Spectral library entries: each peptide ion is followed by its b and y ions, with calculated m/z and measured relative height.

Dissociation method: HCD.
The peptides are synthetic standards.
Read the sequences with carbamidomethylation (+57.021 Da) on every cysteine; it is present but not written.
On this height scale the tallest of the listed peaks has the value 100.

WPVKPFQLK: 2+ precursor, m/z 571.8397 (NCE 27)
[147.113, 14] y1+; [260.197, 11] y2+; [284.139, 12] b2+; [316.692, 1] y5++; [378.216, 1] b6++; [380.739, 2] y6++; [383.208, 14] b3+; [388.255, 2] y3+; [430.274, 4] y7++; [442.245, 2] b7++
[478.800, 100] y8++; [498.787, 4] b8++; [511.303, 7] b4+; [535.324, 2] y4+; [632.377, 56] y5+; [755.424, 2] b6+; [760.472, 19] y6+; [859.540, 25] y7+; [883.482, 5] b7+; [956.593, 21] y8+
[996.567, 7] b8+

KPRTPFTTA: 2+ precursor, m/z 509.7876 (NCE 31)
[191.103, 100] y2+; [364.216, 46] b6++; [414.740, 86] b7++; [727.425, 53] b6+; [828.473, 47] b7+; [890.473, 100] y8+

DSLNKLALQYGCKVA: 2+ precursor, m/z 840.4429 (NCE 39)
[189.123, 14] y2+; [203.066, 79] b2+; [316.150, 43] b3+; [317.218, 65] y3+; [430.193, 52] b4+; [477.249, 19] y4+; [534.270, 28] y5+; [558.288, 28] b5+; [671.372, 100] b6+; [697.334, 31] y6+
[739.413, 7] y13++; [742.409, 54] b7+; [825.392, 8] y7+; [855.493, 22] b8+; [938.476, 15] y8+; [983.552, 12] b9+; [1009.514, 17] y9+; [1122.598, 12] y10+; [1203.637, 4] b11+

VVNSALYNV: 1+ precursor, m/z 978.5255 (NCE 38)
[199.144, 100] b2+; [232.129, 37] y2+; [313.187, 52] b3+; [400.219, 35] b4+; [471.256, 31] b5+